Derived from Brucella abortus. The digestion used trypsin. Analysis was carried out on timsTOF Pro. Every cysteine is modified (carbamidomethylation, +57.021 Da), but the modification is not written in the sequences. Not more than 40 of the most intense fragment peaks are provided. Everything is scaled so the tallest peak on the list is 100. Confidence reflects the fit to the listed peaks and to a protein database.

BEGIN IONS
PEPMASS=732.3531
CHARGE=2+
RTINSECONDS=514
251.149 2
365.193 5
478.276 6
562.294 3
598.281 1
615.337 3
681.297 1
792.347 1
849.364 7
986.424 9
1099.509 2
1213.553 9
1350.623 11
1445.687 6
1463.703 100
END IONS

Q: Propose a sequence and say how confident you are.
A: {"LHNLHGDDASTQR": "very strong"}

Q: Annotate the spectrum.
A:
b2: 251.149
b3: 365.193
b4: 478.276
y5: 562.294
y11-H2O 2+: 598.281
b5: 615.337
y7: 792.347
y8: 849.364
y9: 986.424
y10: 1099.509
y11: 1213.553
y12: 1350.623
precursor: 1463.703

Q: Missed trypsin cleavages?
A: Missed cleavages: none.

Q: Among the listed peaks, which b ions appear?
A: b2, b3, b4 and b5.

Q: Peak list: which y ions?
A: y5, y7, y8, y9, y10, y11 and y12.

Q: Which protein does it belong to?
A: Uncharacterized protein (BruAb1_1698, Q57BG7), residues 272 to 284.